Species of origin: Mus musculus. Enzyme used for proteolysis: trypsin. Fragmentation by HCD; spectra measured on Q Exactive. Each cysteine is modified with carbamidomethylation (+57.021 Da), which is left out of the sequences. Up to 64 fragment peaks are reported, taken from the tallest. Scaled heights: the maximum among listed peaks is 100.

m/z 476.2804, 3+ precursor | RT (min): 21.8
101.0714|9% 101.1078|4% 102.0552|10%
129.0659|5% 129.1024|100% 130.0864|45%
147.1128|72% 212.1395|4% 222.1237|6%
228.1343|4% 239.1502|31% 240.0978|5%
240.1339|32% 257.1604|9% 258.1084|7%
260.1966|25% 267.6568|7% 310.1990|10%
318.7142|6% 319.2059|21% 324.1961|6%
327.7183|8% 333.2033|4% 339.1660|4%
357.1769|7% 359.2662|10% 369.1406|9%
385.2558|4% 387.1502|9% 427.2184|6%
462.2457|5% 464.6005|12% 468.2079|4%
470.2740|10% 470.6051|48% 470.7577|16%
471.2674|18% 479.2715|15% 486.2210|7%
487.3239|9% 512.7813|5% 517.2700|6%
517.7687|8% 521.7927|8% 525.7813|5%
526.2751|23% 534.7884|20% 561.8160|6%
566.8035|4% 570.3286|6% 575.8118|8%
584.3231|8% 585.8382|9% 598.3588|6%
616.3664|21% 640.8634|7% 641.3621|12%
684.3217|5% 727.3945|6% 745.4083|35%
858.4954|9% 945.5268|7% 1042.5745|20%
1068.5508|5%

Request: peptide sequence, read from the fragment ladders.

Precursor record: m/z 476.2804 | charge 3+ | neutral mass 1425.819 Da.

Start at 19.018 (water plus a proton) and follow the y series from the C-terminus:
y1 147.1128: +128.0950 = K
y2 260.1966: +113.0838 = L/I
y3 359.2662: +99.0696 = V
y4 487.3239: +128.0577 = Q
y5 616.3664: +129.0425 = E
y6 745.4083: +129.0419 = E
y7 858.4954: +113.0871 = L/I
y8 945.5268: +87.0314 = S
y9 1042.5745: +97.0477 = P
Subtract the last y ion from the whole peptide (MH+): 384.25 = residues left unassigned

b ladder, read from the N-terminal end, beginning with a proton (1.007):
b2 257.1604: +256.1531 = a mass that would fit K + Q
b3 385.2558: +128.0954 = K

What the steps support is <gap 256.1531>KPSLEEQVLK; they leave the rest open. Any L could be I.

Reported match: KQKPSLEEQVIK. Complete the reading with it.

The gap of 256.1531 is KQ, calculated 256.154.
Whole peptide: calculated 1425.819 Da, measured 1425.819.

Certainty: very strong
Annotation: 147.1128 (y(1)), 260.1966 (y(2)), 359.2662 (y(3)), 487.3239 (y(4)), 616.3664 (y(5)), 745.4083 (y(6)), 858.4954 (y(7)), 945.5268 (y(8)), 1042.5745 (y(9)), 521.7927 (y(9)++), 585.8382 (y(10)++), 257.1604 (b(2)), 385.2558 (b(3)), 470.7577 (b(8)++), 534.7884 (b(9)++), 584.3231 (b(10)++), 640.8634 (b(11)++), 129.1024 (y(1)-H2O), 130.0864 (y(1)-NH3), 598.3588 (y(5)-H2O), 727.3945 (y(6)-H2O), 641.3621 (y(11)-NH3++), 239.1502 (b(2)-H2O), 240.1339 (b(2)-NH3), 333.2033 (b(6)-NH3++), 462.2457 (b(8)-NH3++), 525.7813 (b(9)-H2O++), 526.2751 (b(9)-NH3++), 575.8118 (b(10)-NH3++), 101.1078 (a(1)), 470.2740 (prec-H2O+++), 470.6051 (prec-NH3+++), 228.1343 (QV internal), 240.0978 (EQ-H2O internal), 258.1084 (EQ internal), 339.1660 (EQV-H2O internal), 357.1769 (EQV internal), 369.1406 (EEQ-H2O internal), 387.1502 (EEQ internal), 427.2184 (PSLE internal), 486.2210 (EEQV internal), 684.3217 (PSLEEQ internal), 101.0714 (immonium Q), 102.0552 (immonium E)